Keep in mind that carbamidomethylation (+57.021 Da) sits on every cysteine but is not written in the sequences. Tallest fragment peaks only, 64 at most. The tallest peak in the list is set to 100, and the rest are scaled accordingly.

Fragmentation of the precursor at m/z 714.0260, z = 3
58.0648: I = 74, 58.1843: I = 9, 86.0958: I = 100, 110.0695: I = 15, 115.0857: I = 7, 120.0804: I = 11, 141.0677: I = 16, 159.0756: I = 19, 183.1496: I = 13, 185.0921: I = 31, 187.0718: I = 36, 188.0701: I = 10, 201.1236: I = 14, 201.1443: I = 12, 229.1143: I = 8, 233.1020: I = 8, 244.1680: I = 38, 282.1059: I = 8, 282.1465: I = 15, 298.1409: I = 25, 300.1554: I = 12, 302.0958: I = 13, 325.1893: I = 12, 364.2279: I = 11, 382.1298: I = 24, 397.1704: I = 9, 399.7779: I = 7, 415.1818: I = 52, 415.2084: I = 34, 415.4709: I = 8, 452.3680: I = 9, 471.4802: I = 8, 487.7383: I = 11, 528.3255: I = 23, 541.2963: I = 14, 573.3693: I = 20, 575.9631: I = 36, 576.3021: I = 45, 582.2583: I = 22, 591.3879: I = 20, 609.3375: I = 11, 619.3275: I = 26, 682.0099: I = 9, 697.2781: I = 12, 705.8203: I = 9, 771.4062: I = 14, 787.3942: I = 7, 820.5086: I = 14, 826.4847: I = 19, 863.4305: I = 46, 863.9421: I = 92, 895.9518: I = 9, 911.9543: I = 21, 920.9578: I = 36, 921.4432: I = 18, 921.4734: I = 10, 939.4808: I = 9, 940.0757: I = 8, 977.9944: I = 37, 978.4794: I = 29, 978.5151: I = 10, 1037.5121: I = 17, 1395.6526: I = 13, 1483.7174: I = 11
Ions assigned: imm(L/I) = 86.0958, imm(H) = 110.0695, imm(F) = 120.0804, a2 = 159.0756, b2 = 187.0718, y2 = 244.1680, b3-H2O = 282.1465, b3 = 300.1554, b4-H2O = 397.1704, b4 = 415.1818, y5 = 609.3375, y13 2+ = 771.4062, y15 2+ = 863.4305, y16-H2O 2+ = 911.9543, y16 2+ = 920.9578, y8-NH3 = 921.4734
Best hit: ADLDPSLDFLDSLEHDIPK
Certainty: 90%
Other contenders: nothing close
Modifications: none
Elemental formula: C95H146N22O34
Intensity explained: 33%
Bond coverage: 6 of 18
Protein match: Radial spoke head protein 9 homolog (RSPH9, A0A9L0TK33)
Location: 205-223
Taxon: Equus caballus
Stretches of unproven order: A1-D2, P5-S6, L7-E14, H15-I17, P18-K19

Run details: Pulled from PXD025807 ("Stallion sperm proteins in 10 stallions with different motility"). Biological source: Equus caballus. Sample details: material: spermatozoa; method: reversed-phase UHPLC, positive ESI, Q-TOF, auto MS/MS, label-free. Protease used: trypsin. The technique used to fragment the peptides was CID.